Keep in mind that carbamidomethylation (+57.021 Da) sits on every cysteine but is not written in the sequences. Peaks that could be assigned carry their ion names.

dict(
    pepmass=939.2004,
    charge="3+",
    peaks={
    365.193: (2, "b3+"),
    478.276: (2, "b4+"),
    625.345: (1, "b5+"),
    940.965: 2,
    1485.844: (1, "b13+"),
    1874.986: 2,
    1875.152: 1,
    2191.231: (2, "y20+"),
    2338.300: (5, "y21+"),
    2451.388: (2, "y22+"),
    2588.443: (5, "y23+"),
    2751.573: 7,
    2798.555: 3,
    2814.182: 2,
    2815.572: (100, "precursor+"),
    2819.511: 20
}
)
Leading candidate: NIHIFGLANVLHRPIILLDSLSGM[+15.9949]R (60%)
Precursor neutral mass: 2814.579 Da

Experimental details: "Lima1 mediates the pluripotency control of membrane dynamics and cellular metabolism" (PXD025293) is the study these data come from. Sample origin: Mus musculus. Protease: trypsin. Mass spectrometer: timsTOF Pro. Multiply charged fragments may be listed at their singly charged m/z, since the data were charge-deconvoluted.